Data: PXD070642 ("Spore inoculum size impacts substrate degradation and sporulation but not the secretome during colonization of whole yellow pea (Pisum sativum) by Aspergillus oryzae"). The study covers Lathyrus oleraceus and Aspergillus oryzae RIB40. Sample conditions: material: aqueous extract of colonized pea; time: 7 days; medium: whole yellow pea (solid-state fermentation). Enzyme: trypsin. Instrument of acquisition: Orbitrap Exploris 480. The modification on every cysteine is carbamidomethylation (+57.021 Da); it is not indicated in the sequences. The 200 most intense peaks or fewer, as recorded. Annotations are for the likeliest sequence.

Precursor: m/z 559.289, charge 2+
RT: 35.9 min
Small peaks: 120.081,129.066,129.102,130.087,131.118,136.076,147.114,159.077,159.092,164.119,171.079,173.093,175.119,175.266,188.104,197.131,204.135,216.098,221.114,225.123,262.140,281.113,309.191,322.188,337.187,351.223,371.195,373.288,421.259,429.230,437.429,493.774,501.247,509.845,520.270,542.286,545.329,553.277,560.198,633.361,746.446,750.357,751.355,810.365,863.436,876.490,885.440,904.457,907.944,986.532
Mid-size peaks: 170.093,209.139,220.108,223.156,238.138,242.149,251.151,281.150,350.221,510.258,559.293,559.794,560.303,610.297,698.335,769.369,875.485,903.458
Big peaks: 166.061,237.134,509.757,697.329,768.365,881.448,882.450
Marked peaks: y1 +R = 175.119, y2 +F = 322.188, y5 +SSG = 553.277, y6 +G = 610.297, y7 +S = 697.329, y8 +A = 768.365, y9 +I = 881.448, y10(2+) +H = 509.757, b2 +VH = 237.134, b3 +I = 350.221, b4 +A = 421.259, y8-H2O = 750.357, y9-H2O = 863.436, y10-NH3(2+) = 501.247, a2 = 209.139, precursor(2+) = 559.293, int AS = 159.077, int ASG = 216.098, int HI-CO = 223.156, int HI = 251.151, imm. F = 120.081, b2+i = 238.138, b3+i = 351.223, y10(2+)+i = 510.258, precursor(2+)+i = 559.794, y7+i = 698.335, y8-H2O+i = 751.355, y8+i = 769.369, y9+i = 882.450
Top candidate: VHIASGSSGFR
Reliability: near certain
Modified residues: none | Explained intensity: 72% | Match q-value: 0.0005 | Protein match: DNA, SC003 (AO090003000935, Q2UK66) | Specificity: one end was not made by the enzyme